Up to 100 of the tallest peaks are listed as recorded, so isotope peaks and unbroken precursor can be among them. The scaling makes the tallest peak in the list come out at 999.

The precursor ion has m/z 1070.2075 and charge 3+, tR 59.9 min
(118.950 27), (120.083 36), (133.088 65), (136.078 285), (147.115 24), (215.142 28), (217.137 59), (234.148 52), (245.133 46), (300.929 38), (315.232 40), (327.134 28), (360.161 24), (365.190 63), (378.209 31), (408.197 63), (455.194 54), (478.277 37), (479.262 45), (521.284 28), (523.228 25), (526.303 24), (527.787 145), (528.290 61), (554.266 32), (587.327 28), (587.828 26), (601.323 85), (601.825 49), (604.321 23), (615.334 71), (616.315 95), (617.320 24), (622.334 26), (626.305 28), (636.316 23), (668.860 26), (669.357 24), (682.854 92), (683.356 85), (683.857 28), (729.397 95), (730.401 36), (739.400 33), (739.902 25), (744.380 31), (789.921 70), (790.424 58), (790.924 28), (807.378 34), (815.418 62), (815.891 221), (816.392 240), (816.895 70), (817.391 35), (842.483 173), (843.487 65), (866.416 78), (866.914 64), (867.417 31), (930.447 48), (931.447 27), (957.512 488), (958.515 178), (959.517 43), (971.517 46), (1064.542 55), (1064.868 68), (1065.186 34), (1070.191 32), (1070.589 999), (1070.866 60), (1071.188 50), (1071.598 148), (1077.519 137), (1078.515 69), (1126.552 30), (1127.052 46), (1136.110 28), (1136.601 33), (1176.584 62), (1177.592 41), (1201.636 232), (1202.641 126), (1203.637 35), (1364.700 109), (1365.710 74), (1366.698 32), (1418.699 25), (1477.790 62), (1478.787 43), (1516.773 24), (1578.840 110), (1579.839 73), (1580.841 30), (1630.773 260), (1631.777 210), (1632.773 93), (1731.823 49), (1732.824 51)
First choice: RSESGVIIDPFYLTPDNQVFDAEHLMSK [high]
Molecular formula: C143H218N36O46S
Error: +14.3 ppm
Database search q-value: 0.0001
Taxon: Brochothrix thermosphacta
Order not fixed by the main ion series: R1-V6, P15-D16, N17-Q18
Fragment annotation: 120.083 Imm-F, 136.078 Imm-Y, 147.115 y(1), 215.142 int(LT), 217.137 int(PF-CO), 234.148 y(2), 245.133 int(PF), 327.134 int(PDN), 360.161 int(DPF), 365.190 y(3), 378.209 int(YLT), 408.197 int(PFY), 455.194 int(PDNQ), 478.277 y(4), 479.262 b(9)++, 521.284 int(PFYL), 523.228 int(DPFY), 527.787 b(10)++, 528.290 b(10)++ iso1, 554.266 int(PDNQV), 601.323 b(11)++, 601.825 b(11)++ iso1, 615.334 y(5), 616.315 b(6), 617.320 b(6) iso1, 622.334 int(PFYLT), 682.854 b(12)++, 683.356 b(12)++ iso1, 683.857 b(12)++ iso2, 729.397 b(7), 730.401 b(7) iso1, 739.400 b(13)++, 739.902 b(13)++ iso1, 744.380 y(6), 789.921 b(14)++, 790.424 b(14)++ iso1, 790.924 b(14)++ iso2, 807.378 y(14)-NH3++, 815.418 y(7), 815.891 y(14)++, 816.392 y(14)++ iso1, 816.895 y(14)++ iso2, 817.391 y(14)++ iso3, 842.483 b(8), 843.487 b(8) iso1, 866.416 y(15)++, 866.914 y(15)++ iso1, 867.417 y(15)++ iso2, 930.447 y(8), 931.447 y(8) iso1, 957.512 b(9), 958.515 b(9) iso1, 959.517 b(9) iso2, 1077.519 y(9), 1078.515 y(9) iso1, 1126.552 y(19)++, 1127.052 y(19)++ iso1, 1176.584 y(10), 1177.592 y(10) iso1, 1201.636 b(11), 1202.641 b(11) iso1, 1203.637 b(11) iso2, 1364.700 b(12), 1365.710 b(12) iso1, 1418.699 y(12), 1477.790 b(13), 1478.787 b(13) iso1, 1578.840 b(14), 1579.839 b(14) iso1, 1580.841 b(14) iso2, 1630.773 y(14), 1631.777 y(14) iso1, 1632.773 y(14) iso2, 1731.823 y(15), 1732.824 y(15) iso1

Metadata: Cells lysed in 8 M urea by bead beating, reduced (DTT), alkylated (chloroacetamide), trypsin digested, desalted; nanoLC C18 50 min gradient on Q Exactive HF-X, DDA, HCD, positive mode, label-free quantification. Experimental condition: material: bacterial cells; medium: meat simulation medium; time: exponential growth phase. For digestion, trypsin was used. Instrument: Q Exactive HF-X, HCD.